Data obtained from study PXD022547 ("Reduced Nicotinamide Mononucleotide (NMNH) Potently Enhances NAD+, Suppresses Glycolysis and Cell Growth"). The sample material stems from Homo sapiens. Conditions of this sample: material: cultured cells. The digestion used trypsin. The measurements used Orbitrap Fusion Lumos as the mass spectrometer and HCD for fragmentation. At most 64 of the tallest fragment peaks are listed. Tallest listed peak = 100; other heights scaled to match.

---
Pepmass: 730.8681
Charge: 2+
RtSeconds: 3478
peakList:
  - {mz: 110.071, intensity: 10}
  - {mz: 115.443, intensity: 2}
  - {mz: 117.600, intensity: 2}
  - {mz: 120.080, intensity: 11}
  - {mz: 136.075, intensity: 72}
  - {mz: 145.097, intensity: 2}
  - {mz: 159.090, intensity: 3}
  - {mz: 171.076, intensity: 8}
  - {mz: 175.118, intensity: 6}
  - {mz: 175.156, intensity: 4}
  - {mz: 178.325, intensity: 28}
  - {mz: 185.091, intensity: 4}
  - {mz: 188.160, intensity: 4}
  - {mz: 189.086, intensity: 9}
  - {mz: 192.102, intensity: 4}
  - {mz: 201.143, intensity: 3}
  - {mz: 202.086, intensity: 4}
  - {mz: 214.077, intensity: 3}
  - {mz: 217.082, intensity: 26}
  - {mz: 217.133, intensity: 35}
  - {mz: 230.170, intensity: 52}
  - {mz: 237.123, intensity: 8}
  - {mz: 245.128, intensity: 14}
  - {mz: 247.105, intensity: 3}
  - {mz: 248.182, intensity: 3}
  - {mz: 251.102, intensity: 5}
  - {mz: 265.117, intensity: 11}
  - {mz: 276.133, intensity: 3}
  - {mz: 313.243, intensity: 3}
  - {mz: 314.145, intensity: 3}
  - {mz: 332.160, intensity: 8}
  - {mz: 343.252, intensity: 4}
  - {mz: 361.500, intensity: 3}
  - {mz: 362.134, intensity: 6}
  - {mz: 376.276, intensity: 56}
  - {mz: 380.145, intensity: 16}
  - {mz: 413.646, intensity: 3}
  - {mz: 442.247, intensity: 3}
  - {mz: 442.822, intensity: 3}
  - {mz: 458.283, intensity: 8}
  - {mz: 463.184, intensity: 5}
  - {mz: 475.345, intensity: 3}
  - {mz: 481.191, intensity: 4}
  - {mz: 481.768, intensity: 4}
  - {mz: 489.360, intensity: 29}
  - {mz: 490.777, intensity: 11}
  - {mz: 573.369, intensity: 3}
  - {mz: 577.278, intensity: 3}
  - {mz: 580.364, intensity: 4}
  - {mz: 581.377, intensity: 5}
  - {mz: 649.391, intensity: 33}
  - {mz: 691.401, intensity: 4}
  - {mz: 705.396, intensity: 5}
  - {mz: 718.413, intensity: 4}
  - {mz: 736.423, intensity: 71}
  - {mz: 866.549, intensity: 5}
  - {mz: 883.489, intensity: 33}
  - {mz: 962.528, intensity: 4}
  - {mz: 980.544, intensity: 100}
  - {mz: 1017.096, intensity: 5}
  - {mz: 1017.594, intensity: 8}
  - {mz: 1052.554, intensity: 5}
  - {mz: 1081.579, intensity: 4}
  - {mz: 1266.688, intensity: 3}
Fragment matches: 120.080: imm(F), 136.075: imm(Y), 189.086: a2, 217.082: b2, 217.133: int(PF-CO), 230.170: whole tag, 237.123: int(YT-CO), 245.128: int(PF), 265.117: int(YT), 332.160: int(PFS), 362.134: b3-H2O, 376.276: y1, 380.145: b3, 442.247: y5^2, 463.184: b4-H2O, 481.191: b4, 481.768: y6-H2O^2, 489.360: y2, 490.777: y6^2, 649.391: y3, 718.413: y4-H2O, 736.423: y4, 883.489: y5, 962.528: y6-H2O, 980.544: y6
Peptide: TDYTPFSC[+57.0215]LK[+229.1629]
Conf.: 99%
Close rivals: n/a
Calculated monoisotopic mass: 1459.7220 Da
Precursor mass error: -0.2 ppm
Intensity explained: 77%
Backbone bonds with an ion: 8 of 9
Protein: DNA primase large subunit (PRIM2, P49643)
Organism: Homo sapiens